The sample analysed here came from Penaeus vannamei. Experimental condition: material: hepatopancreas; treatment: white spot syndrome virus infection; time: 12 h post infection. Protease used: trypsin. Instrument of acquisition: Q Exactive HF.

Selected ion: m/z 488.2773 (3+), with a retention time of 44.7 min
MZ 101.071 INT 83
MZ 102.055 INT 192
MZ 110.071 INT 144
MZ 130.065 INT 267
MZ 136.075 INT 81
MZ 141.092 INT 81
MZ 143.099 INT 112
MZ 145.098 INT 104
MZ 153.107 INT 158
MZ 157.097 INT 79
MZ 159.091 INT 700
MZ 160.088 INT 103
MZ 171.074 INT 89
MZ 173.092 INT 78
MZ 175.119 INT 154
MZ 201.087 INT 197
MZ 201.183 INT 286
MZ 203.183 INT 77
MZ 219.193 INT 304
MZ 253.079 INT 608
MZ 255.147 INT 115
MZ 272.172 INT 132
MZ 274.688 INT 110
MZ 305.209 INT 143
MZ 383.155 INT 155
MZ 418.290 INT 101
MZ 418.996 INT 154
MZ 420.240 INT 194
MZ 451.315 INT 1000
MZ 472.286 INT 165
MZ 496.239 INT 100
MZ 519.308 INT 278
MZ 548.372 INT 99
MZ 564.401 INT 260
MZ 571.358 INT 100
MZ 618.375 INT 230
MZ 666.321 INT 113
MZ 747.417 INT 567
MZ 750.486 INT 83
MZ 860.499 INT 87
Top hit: EAAELAQWIK[iTRAQ8plex] (confidence 0.70)
Neutral mass: 1461.810 Da
Annotated peaks:
451.32,y1+
564.40,y2+
750.49,y3+
201.09,b2+
383.16,b4-H2O+
496.24,b5-H2O+
102.06,a1+
173.09,a2+
101.07,imm(Q)
159.09,imm(W)